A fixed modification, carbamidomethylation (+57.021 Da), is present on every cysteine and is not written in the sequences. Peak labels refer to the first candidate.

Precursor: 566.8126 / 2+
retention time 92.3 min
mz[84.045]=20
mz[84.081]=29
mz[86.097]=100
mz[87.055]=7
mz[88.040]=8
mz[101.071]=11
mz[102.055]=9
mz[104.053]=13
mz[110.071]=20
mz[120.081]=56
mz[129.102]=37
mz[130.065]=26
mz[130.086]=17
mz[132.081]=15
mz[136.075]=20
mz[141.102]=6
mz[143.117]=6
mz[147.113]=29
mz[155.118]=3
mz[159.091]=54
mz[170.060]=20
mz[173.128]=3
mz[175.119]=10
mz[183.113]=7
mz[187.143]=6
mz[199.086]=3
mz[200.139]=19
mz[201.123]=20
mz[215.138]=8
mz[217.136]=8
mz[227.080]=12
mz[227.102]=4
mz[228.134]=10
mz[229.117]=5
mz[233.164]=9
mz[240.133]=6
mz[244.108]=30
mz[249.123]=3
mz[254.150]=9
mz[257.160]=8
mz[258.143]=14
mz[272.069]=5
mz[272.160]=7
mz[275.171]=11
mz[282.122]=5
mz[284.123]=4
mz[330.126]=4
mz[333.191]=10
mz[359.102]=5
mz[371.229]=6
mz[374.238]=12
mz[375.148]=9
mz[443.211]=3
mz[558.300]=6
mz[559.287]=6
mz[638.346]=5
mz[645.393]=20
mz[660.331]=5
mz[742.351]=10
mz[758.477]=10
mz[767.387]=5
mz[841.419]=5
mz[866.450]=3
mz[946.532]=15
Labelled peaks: 86.10 (imm. L/I), 159.09 (imm. W), 129.10 (y1-H2O), 244.11 (b2), 84.08 (imm. K-NH3), 147.11 (y1), 645.39 (y6), 84.05 (imm. Q-NH3), 130.09 (y1-NH3), 946.53 (y9), 258.14 (y2-NH3), 104.05 (imm. M), 374.24 (y3), 101.07 (imm. Q), 275.17 (y2), 758.48 (y7), 375.15 (b3), 254.15 (int IGT-H2O), 257.16 (y2-H2O), 272.16 (int IGT), 558.30 (prec-NH3^2+), 371.23 (y7-NH3^2+)
Proposed peptide: WGMIGTLVQK (0.99)
Precursor mass error: -0.4 ppm; Explained intensity: 54%; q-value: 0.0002; Species: Mytilus edulis; Measured neutral mass: 1131.611 Da

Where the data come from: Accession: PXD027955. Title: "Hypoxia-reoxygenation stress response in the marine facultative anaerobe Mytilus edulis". Organism of origin: Mytilus edulis. Conditions of this sample: material: digestive gland mitochondria; extract: phosphoprotein enrichment; treatment: hypoxia-reoxygenation (10 min anoxia, 15 min reoxygenation). The sample was digested using trypsin. Spectra were acquired on Q Exactive.